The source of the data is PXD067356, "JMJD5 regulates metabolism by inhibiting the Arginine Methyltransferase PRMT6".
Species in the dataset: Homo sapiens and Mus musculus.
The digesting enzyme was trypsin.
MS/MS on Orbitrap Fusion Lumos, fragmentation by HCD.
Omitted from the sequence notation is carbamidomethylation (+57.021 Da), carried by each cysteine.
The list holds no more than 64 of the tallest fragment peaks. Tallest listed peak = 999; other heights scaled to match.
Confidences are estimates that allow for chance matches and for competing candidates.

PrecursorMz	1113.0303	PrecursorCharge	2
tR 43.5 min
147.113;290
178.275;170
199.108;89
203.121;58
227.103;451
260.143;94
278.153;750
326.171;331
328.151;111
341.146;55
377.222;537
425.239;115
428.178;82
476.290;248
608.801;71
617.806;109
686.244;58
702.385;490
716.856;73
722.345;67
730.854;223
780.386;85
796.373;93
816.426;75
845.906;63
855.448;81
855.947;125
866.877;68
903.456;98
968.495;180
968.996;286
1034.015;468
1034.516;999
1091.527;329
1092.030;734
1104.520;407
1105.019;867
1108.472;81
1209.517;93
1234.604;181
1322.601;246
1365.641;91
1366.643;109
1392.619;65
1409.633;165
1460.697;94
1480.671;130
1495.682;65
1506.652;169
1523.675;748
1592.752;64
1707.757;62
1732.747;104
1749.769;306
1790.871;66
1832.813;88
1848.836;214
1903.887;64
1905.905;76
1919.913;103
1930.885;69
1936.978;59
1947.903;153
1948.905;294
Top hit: [Carbamyl]-DMPETSFTRTISNPEVVMK
Est. probability: 75%
Other candidates: another sequence or form (25%)
Observed mass: 2224.046 Da
Peak identities:
147.113;290 = y1
178.275;170 = ?
199.108;89 = internal PE-CO
203.121;58 = ?
227.103;451 = internal PE
260.143;94 = y2-H2O
278.153;750 = y2
326.171;331 = internal PEV
328.151;111 = internal PET
341.146;55 = internal NPE
377.222;537 = y3
425.239;115 = internal PEVV
428.178;82 = internal SNPE
476.290;248 = y4
608.801;71 = ?
617.806;109 = ?
686.244;58 = b6-H2O
702.385;490 = y6
716.856;73 = ?
722.345;67 = ?
730.854;223 = ?
780.386;85 = ?
796.373;93 = ?
816.426;75 = y7
845.906;63 = ?
855.448;81 = y15 2+
855.947;125 = y15 2+ isotope
866.877;68 = b15-NH3 2+
903.456;98 = y8
968.495;180 = y17 2+
968.996;286 = y17 2+ isotope
1034.015;468 = y18 2+
1034.516;999 = y18 2+ isotope
1091.527;329 = ?
1092.030;734 = ?
1104.520;407 = precursor-NH3 2+
1105.019;867 = precursor-NH3 2+ isotope
1108.472;81 = b9
1209.517;93 = b10
1234.604;181 = ?
1322.601;246 = b11
1365.641;91 = ?
1366.643;109 = ?
1392.619;65 = b12-NH3
1409.633;165 = b12
1460.697;94 = ?
1480.671;130 = ?
1495.682;65 = a13
1506.652;169 = b13-NH3
1523.675;748 = b13
1592.752;64 = ?
1707.757;62 = ?
1732.747;104 = b15-NH3
1749.769;306 = b15
1790.871;66 = ?
1832.813;88 = ?
1848.836;214 = b16
1903.887;64 = ?
1905.905;76 = ?
1919.913;103 = a17
1930.885;69 = b17-NH3
1936.978;59 = ?
1947.903;153 = b17
1948.905;294 = b17 isotope